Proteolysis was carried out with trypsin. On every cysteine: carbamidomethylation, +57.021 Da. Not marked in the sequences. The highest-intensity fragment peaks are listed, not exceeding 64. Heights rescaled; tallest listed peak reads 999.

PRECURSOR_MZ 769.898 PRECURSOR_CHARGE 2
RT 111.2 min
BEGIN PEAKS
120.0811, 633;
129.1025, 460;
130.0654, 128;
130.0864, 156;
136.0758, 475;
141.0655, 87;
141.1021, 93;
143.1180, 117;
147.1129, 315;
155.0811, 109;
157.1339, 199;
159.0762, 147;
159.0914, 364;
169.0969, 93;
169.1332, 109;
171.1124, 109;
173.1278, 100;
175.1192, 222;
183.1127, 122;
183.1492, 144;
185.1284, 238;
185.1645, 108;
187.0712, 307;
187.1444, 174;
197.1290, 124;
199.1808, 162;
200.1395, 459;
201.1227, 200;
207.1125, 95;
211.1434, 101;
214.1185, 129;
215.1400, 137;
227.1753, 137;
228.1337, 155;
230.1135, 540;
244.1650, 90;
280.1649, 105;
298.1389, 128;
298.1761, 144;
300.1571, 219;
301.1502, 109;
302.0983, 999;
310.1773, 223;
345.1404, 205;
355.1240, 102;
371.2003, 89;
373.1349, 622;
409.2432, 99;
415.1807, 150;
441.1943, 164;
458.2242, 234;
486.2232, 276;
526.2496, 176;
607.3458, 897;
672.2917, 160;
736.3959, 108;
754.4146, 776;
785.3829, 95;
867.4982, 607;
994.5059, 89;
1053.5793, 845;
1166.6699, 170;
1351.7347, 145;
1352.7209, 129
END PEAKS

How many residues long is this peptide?
A total of 13 residues.

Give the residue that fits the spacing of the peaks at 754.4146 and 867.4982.
The two peaks differ by 113.0836; this matches leucine or isoleucine (L/I), residue mass 113.0841.

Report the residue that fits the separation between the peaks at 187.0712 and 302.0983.
The residue mass of aspartate (D) is 115.0269, which matches the gap of 115.0271.

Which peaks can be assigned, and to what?
302.0983  b3
607.3458  y5
1053.5793  y8
754.4146  y6
120.0811  imm. F
373.1349  b4
867.4982  y7
136.0758  imm. Y
129.1025  y1-H2O
159.0914  imm. W
147.1129  y1
187.0712  b2
486.2232  b5
185.1284  AL internal
458.2242  a5
310.1773  y2
300.1571  DAL internal
345.1404  a4
201.1227  TV internal
157.1339  AL-CO internal
1166.6699  y9
672.2917  b6
130.0864  y1-NH3
415.1807  DDAL internal
159.0762  a2
298.1761  PTV internal
1352.7209  y11
183.1127  TV-H2O internal
736.3959  y6-H2O
280.1649  PTV-H2O internal
355.1240  b4-H2O
173.1278  TV-CO internal
409.2432  y3
785.3829  b7

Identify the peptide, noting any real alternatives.
ADDALWLFPTVYK (confidence 99%)